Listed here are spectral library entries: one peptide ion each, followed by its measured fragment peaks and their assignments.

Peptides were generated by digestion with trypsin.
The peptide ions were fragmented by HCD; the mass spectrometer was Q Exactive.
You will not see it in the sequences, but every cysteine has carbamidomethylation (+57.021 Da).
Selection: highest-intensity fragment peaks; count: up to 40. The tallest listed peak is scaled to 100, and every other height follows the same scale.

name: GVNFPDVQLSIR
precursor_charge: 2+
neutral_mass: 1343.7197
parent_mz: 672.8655
m/z (Th);rel_int %;ion
96.774;3;
101.071;2;Q immonium
103.058;5;
120.080;13;F immonium
129.102;19;a2
136.075;3;
143.117;2;
157.096;19;b2
175.118;9;y1
187.143;6;
201.122;4;internal LS
213.086;3;internal PD
215.138;4;
217.097;3;
226.117;3;
233.164;3;
234.122;22;internal NF-CO
259.143;3;
262.117;4;internal NF
271.139;53;b3
318.180;3;
373.185;7;
375.234;5;y3
390.211;12;a4
416.221;4;
418.206;6;b4
464.264;20;y8^2
488.316;4;y4
537.798;5;y9^2
599.763;2;
616.374;8;y5
715.442;13;y6
729.348;11;b7
782.462;6;
830.469;8;y7
883.514;3;
927.520;100;y8
1074.589;10;y9
1131.622;3;
1188.630;4;y10
//
How sure: 99%

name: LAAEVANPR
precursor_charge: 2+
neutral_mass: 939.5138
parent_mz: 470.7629
m/z (Th);rel_int %;ion
70.066;8;P immonium
72.081;8;V immonium
84.044;11;E-H2O immonium
86.097;98;L/I immonium
96.776;4;
102.055;11;E immonium
110.071;10;
129.101;19;
130.049;10;
143.081;4;internal AA
143.117;100;internal VA-CO
148.060;35;
157.133;48;a2
171.112;43;internal VA
173.092;10;internal AE-CO
175.117;7;y1
185.128;55;b2
186.123;9;
201.085;13;internal AE
219.096;7;
255.144;8;y2-NH3
256.165;9;b3
272.170;9;y2
365.190;6;
386.212;7;y3
414.231;8;
457.249;26;y4
480.221;13;
527.328;27;
542.216;9;
551.254;19;
556.318;37;y5
622.291;14;
642.349;8;
685.358;23;y6
698.302;7;
755.428;8;
756.395;57;y7
769.345;19;
827.427;17;y8
//
How sure: 99%

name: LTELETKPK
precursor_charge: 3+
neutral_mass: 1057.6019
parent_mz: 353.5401
m/z (Th);rel_int %;ion
74.060;7;y1^2
84.045;7;E-H2O immonium
84.081;8;K-NH3 immonium
86.097;100;L/I immonium
96.774;5;
102.055;10;E immonium
129.102;22;y1-H2O
140.070;5;
142.122;7;
147.112;4;y1
152.106;5;
168.065;5;
173.127;3;
185.091;6;
187.143;12;a2
197.127;12;b2-H2O
203.101;32;internal TE-CO
212.138;3;internal TK-H2O
213.086;6;internal TE-H2O
215.138;14;b2
225.122;3;internal EL-H2O
226.154;5;y2-H2O
230.149;11;internal TK
231.096;30;internal TE
237.156;3;y4^2
241.080;3;
243.132;4;internal EL
244.164;24;y2
292.671;3;y5-H2O^2
326.168;4;b3-H2O
344.180;7;b3
358.219;5;y6^2
372.259;6;y3
413.735;14;y7-H2O^2
422.740;3;y7^2
473.315;11;
473.764;3;
584.337;6;y5-H2O
602.347;19;y5
715.431;31;y6
//
How sure: 99%